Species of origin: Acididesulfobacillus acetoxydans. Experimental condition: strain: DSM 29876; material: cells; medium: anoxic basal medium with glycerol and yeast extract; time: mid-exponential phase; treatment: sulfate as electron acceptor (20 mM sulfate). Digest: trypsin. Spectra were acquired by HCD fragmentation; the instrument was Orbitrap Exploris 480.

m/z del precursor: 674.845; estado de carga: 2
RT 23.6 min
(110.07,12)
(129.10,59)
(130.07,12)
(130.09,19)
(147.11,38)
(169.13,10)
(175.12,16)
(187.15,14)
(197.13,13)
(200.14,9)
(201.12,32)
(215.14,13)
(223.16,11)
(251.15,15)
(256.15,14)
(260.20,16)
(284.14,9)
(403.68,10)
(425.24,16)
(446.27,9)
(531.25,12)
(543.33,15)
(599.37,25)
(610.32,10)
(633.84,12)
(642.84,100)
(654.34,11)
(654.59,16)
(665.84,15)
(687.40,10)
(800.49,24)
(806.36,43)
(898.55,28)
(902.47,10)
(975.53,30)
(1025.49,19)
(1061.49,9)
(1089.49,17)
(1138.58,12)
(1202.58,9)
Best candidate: ELREM(+15.99)MPWLK (50%) / ELREMM(+15.99)PWLK (45%)
Same sequence; the site is what is uncertain.
Observed mass: 1347.675 Da
Annotated peaks, assuming the first: 129.10 -> y1-H2O | 130.09 -> y1-NH3 | 147.11 -> y1 | 215.14 -> a2 | 260.20 -> y2 | 403.68 -> b6²⁺ | 446.27 -> y3 | 543.33 -> y4 | 610.32 -> y9²⁺ | 642.84 -> prec-CH4SO²⁺ | 665.84 -> prec-H2O²⁺ | 806.36 -> b6 | 1025.49 -> b8-CH4SO | 1089.49 -> b8 | 1138.58 -> b9-CH4SO | 1202.58 -> b9